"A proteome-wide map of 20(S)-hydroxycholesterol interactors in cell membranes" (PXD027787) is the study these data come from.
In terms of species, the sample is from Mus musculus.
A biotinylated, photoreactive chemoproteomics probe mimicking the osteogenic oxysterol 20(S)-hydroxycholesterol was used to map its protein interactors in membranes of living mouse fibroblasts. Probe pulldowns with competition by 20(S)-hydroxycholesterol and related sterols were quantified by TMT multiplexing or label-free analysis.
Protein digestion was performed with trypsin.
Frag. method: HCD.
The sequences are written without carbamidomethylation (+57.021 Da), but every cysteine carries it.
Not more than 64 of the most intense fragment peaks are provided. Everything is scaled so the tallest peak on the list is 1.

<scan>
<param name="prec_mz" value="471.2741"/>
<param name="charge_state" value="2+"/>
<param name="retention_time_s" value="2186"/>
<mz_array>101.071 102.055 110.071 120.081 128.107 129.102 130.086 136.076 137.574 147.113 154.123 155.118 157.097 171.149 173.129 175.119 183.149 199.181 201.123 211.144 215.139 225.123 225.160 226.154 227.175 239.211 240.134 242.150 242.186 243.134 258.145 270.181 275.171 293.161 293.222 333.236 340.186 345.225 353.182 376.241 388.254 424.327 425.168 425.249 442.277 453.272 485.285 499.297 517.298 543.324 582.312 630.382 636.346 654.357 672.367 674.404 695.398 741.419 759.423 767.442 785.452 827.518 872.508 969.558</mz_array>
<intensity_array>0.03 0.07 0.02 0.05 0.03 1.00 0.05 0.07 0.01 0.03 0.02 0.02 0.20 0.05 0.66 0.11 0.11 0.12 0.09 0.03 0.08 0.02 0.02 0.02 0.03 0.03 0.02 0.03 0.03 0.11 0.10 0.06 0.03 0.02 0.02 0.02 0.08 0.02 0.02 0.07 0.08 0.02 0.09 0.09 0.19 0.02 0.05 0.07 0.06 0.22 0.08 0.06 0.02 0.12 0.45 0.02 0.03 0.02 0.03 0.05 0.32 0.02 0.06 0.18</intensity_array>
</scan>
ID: [+43.0058]-IIETPGIR 90%
Modified residues: carbamylation on the N-terminus | Formula: C41H72N12O13 | Monoisotopic mass: 940.5342 Da | Taxon: Mus musculus | Observed mass: 940.534 Da | Residues the ladder does not order: G6-I7
Ions assigned: 102.055 (imm(E)); 129.102 (a1); 157.097 (b1); 175.119 (y1); 215.139 (internal IE-CO); 225.123 (internal IE-H2O); 242.186 (a2); 243.134 (internal IE); 270.181 (b2); 345.225 (y3); 425.249 (y4-NH3); 442.277 (y4); 543.324 (y5); 672.367 (y6); 785.452 (y7)